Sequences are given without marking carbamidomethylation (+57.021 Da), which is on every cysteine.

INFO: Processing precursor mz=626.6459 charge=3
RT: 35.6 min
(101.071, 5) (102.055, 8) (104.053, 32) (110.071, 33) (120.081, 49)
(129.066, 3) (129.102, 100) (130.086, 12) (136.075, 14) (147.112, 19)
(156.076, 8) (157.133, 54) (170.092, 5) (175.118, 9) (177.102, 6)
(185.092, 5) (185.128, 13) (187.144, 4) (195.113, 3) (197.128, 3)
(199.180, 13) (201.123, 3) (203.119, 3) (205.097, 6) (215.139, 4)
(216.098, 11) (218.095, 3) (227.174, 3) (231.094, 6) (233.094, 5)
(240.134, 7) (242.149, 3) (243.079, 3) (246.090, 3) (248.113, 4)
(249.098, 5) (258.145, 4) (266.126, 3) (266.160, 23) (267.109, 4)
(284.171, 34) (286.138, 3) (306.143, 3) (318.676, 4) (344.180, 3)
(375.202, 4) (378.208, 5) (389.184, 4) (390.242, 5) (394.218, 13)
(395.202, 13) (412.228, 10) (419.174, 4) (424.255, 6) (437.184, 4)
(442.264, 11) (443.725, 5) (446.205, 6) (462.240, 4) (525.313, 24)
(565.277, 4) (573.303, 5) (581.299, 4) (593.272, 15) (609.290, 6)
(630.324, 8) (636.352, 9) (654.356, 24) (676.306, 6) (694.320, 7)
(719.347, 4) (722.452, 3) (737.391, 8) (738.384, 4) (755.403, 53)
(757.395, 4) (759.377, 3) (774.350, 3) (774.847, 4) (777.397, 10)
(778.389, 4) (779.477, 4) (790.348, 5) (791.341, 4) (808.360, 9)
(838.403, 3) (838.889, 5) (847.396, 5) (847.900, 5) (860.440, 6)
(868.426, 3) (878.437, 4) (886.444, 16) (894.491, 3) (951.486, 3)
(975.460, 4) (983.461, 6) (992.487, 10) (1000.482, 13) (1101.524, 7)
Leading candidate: AIKEMGFTNMTEIQHK
Probability: 0.99
Also possible: n/a
PTMs: none
Precursor mass error: -0.9 ppm
Matched intensity: 78%
Backbone bonds with an ion: 13 of 15
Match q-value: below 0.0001
Source protein: ATP-dependent RNA helicase DDX18 (DDX18, Q9NVP1)
Residues: 193-208
Taxon: Homo sapiens
Neutral mass: 1876.916 Da
Stretches of unproven order: A1-I2, K3-E4
Peak identities:
Q immonium 101.071
E immonium 102.055
M immonium 104.053
H immonium 110.071
F immonium 120.081
y(1)-H2O 129.102
y(1)-NH3 130.086
y(1) 147.112
a(2) 157.133
GF-CO internal 177.102
b(2) 185.128
GF internal 205.097
TN internal 216.098
NM-CO internal 218.095
MT internal 233.094
KE-H2O internal 240.134
IQ internal 242.149
NM internal 246.090
KE internal 258.145
QH internal 266.126
y(2)-H2O 266.160
y(2) 284.171
GFT internal 306.143
y(5)-H2O++ 318.676
TEI internal 344.180
y(6)++ 378.208
KEM internal 389.184
y(3)-H2O 394.218
y(3)-NH3 395.202
y(3) 412.228
b(4)-H2O 424.255
MGFT internal 437.184
b(4) 442.264
y(7)++ 443.725
KEMG internal 446.205
y(4) 525.313
b(5) 573.303
b(6) 630.324
y(5)-H2O 636.352
y(5) 654.356
y(6)-H2O 737.391
y(6)-NH3 738.384
y(6) 755.403
b(7)-H2O 759.377
y(13)-H2O++ 774.350
y(13)-NH3++ 774.847
b(7) 777.397
y(14)-H2O++ 838.403
y(14)-NH3++ 838.889
y(14)++ 847.396
y(14)++ isotope 847.900
b(8)-H2O 860.440
y(7)-H2O 868.426
b(8) 878.437
y(7) 886.444
b(9)-NH3 975.460
y(8)-NH3 983.461
b(9) 992.487
y(8) 1000.482
y(9) 1101.524

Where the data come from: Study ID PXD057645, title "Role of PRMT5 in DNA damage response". organism=Homo sapiens. Recorded for this sample: treatment: untreated. Proteolysis: trypsin. Instrument: Orbitrap Exploris 240 (fragmentation by HCD).